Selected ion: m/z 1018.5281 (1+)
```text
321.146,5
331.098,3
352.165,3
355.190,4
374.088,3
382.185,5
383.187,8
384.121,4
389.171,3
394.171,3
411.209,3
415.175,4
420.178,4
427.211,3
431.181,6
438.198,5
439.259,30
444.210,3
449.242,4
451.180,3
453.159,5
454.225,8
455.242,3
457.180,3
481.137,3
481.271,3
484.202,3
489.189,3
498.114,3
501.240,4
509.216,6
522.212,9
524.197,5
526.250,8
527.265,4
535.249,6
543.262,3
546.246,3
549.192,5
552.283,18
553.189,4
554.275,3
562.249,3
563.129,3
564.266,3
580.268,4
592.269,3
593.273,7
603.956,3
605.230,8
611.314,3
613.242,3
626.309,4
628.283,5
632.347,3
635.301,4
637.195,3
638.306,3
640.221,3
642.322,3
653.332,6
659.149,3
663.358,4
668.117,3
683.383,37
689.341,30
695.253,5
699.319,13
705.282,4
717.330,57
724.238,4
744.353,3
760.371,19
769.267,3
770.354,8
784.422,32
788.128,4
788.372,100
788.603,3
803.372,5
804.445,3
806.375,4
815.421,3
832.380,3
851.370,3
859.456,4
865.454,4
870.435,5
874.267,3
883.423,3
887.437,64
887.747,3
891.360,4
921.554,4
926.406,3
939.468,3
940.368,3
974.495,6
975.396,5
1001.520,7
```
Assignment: AYTPFHAVL - secure, 99%
Mods: none; Calculated mass: 1017.5284 Da; Share of listed intensity explained: 56%; Backbone bonds with an ion: 6 of 8; Protein match: Integrator complex subunit 14 (INTS14, Q96SY0); Residues: 208-216; Precursor neutral mass: 1017.521 Da; Residues whose order the peaks leave open: A1-Y2, P4-F5
Labelled peaks: 439.259 (y4), 683.383 (y6 +PF), 784.422 (y7 +T), 580.268 (b5), 717.330 (b6 +H), 788.372 (b7 +A), 887.437 (b8 +V), 562.249 (b5-18), 699.319 (b6-18), 770.354 (b7-18), 552.283 (a5), 689.341 (a6), 760.371 (a7), 1001.520 (prec-17), 382.185 (int. PFH), 455.242 (int. FHAV)

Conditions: The specimen is from Homo sapiens. The study maps the HLA class I immunopeptidome of mesothelioma to find candidate vaccine antigens such as cancer-testis antigens, endogenous retrovirus peptides and modified peptides. This deposit holds four pleural effusion cell samples, one per patient with epithelioid mesothelioma, each analysed once; there is no control group. Pleural effusion cells lysed; HLA class I complexes immunoprecipitated with W6/32 on Protein A resin, eluted with 10% acetic acid, filtered through a 5 kDa cutoff; Evosep One Whisper 20 SPD, timsTOF Pro 2 DDA with iRT peptides. Recorded for this sample: material: pleural effusion cells; clinical group: epithelioid malignant pleural mesothelioma; extract: HLA class I peptides (W6/32 immunoprecipitation). No protease was used to prepare these peptides. Instrument: Bruker Daltonics timsTOF series.